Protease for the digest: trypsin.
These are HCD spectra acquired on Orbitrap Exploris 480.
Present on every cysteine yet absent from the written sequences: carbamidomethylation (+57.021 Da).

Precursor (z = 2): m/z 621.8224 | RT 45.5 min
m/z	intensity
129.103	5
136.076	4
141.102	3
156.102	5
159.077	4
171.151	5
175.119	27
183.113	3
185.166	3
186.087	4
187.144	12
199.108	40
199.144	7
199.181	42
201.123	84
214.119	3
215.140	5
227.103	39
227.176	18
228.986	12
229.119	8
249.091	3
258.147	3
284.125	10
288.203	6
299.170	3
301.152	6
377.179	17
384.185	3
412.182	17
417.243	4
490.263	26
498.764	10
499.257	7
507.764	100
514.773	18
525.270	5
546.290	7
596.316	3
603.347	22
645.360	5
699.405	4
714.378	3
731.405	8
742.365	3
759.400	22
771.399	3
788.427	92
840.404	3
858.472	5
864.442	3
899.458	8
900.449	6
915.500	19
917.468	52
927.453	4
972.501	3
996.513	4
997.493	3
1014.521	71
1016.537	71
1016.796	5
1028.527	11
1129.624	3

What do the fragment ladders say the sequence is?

The precursor has m/z 621.8224 and charge 2+, which gives a neutral mass of 1241.630 Da.

From the C-terminus, the y series, with water plus one proton (19.018) as its origin:
y1 175.119: +156.101 = R
y3 377.179: +202.060 = tentatively A + M, or D + S, order unknown
y4 490.263: +113.084 = L/I
y5 603.347: +113.084 = L/I
y6 731.405: +128.058 = Q
y7 788.427: +57.022 = G
y8 917.468: +129.041 = E
y9 1014.521: +97.053 = P
Step from the final y ion to the whole peptide (MH+): 228.12 = tentatively D + L/I, or E + V, order unknown

These steps get as far as <228.12>PEGQLL<202.060>R, leaving the gaps open. Each L may be isoleucine.

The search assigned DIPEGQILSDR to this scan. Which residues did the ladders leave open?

DI weighs 228.111, for the gap of 228.12.
SD weighs 202.059, for the gap of 202.060.
The whole peptide comes to 1241.625 Da, against 1241.630 measured.

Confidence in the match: 0.99
Ions assigned: 175.119 y1; 186.087 GQ internal; 199.108 PE-CO internal; 199.181 IL-CO internal; 201.123 a2; 227.103 PE internal; 227.176 IL internal; 229.119 b2; 284.125 PEG internal; 299.170 GQI internal; 377.179 y3; 412.182 PEGQ internal; 490.263 y4; 498.764 y9-H2O 2+; 507.764 y9 2+; 525.270 PEGQI internal; 603.347 y5; 714.378 y6-NH3; 731.405 y6; 771.399 y7-NH3; 788.427 y7; 899.458 y8-H2O; 900.449 y8-NH3; 917.468 y8; 996.513 y9-H2O; 997.493 y9-NH3; 1014.521 y9